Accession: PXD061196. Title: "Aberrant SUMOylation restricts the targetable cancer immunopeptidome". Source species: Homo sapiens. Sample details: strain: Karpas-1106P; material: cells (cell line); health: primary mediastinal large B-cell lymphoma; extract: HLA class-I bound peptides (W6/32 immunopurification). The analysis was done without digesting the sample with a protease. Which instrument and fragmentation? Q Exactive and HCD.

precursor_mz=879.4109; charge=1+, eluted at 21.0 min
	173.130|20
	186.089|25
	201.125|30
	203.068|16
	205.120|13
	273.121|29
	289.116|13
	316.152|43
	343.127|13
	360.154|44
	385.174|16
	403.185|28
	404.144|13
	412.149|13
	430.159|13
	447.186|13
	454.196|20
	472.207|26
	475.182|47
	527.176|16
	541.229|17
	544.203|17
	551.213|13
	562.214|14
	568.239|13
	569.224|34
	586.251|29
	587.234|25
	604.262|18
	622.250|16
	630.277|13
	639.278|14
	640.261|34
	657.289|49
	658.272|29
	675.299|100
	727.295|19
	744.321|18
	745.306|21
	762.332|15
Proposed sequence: SLDSSNASV - 0.99
Mass error: +6.2 ppm
Intensity explained: 65%
Protein's organism: Homo sapiens
Precursor neutral mass: 878.404 Da
Order taken from the database: S1-L2, S5-N6
Peak annotations:
173.130	a2
186.089	internal NA
201.125	b2
203.068	internal DS
205.120	y2
273.121	internal SNA
289.116	internal SSN
316.152	b3
360.154	internal SSNA
385.174	b4-H2O
403.185	b4
404.144	internal DSSN
472.207	b5-H2O
586.251	b6-H2O
587.234	b6-NH3
604.262	b6
657.289	b7-H2O
658.272	b7-NH3
675.299	b7
744.321	b8-H2O
745.306	b8-NH3
762.332	b8